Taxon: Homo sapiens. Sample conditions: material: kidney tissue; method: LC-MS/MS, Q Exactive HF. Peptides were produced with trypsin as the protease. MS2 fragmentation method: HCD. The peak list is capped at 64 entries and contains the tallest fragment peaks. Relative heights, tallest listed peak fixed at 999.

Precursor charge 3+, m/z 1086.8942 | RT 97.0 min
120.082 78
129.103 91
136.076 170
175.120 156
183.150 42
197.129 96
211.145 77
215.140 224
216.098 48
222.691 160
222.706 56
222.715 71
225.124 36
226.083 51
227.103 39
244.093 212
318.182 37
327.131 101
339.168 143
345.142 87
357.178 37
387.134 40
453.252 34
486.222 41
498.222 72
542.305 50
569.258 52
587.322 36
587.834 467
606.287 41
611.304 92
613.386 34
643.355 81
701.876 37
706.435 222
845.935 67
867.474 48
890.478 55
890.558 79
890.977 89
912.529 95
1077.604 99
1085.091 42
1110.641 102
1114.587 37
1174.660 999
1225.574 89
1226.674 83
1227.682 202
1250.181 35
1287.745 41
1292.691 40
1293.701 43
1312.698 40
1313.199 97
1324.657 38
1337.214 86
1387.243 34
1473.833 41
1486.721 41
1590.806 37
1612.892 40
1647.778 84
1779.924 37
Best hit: EINETSSSQLYLLGSYNALPPLHEALLER at M+1
Conf.: 90%
Molecular formula: C145H229N37O48
Calculated mass: 3256.6616 Da
Explained intensity: 55%
Source protein: Threonine synthase-like 1 (THNSL1, Q8IYQ7)
Location: 683-711
Species: Homo sapiens
Fragment matches:
175.120  y1
867.474  y7
1077.604  y9
1174.660  y10
587.834  y10²⁺
1287.745  y11
1779.924  y16
890.478  y16²⁺
1085.091  y19²⁺
1292.691  y23²⁺
357.178  b3
486.222  b4
225.124  b2-H2O
339.168  b3-H2O
569.258  b5-H2O
215.140  a2
183.150  internal-LP-CO
211.145  internal-LP
216.098  internal-SQ
226.083  internal-NE-H2O
244.093  internal-NE
327.131  internal-NET-H2O
345.142  internal-NET
136.076  immonium Y
890.977  y16²⁺+i